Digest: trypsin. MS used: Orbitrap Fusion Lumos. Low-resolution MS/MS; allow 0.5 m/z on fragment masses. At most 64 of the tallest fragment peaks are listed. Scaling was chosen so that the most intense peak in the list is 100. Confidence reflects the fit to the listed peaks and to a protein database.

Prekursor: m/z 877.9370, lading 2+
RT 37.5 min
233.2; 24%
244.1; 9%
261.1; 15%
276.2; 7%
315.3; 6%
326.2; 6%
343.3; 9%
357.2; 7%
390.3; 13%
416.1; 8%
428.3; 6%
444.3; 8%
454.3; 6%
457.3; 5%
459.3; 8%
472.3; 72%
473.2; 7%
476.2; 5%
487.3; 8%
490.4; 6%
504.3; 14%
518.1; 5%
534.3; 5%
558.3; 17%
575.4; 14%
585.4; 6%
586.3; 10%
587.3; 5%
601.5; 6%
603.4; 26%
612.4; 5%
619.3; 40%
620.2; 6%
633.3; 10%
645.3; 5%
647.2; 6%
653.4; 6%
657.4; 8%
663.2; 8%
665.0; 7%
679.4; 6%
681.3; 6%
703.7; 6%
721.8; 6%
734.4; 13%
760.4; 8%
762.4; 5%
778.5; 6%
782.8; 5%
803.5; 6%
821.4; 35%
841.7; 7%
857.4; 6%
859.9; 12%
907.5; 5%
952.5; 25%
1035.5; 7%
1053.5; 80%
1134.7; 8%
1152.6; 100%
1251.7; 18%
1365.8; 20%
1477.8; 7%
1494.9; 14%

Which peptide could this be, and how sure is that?
FLENVVTMSDFPVEK
Estimated probability: 0.99

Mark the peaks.
m/z 233.2: a2
m/z 261.1: b2
m/z 276.2: y2
m/z 357.2: y3-H2O
m/z 390.3: b3
m/z 454.3: y4-H2O
m/z 472.3: y4
m/z 473.2: y4 isotope
m/z 476.2: a4
m/z 487.3: b4-NH3
m/z 504.3: b4
m/z 575.4: a5
m/z 585.4: b5-H2O
m/z 586.3: b5-NH3
m/z 603.4: b5
m/z 619.3: y5
m/z 620.2: y5 isotope
m/z 734.4: y6
m/z 821.4: y7
m/z 952.5: y8
m/z 1035.5: y9-H2O
m/z 1053.5: y9
m/z 1134.7: y10-H2O
m/z 1152.6: y10
m/z 1251.7: y11
m/z 1365.8: y12
m/z 1477.8: y13-NH3
m/z 1494.9: y13

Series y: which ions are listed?
y2, y4, y5, y6, y7, y8, y9, y10, y11, y12 and y13.

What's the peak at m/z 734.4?
That's y6 at m/z 734.4, in other words the last 6 residues (DFPVEK), charge 1+.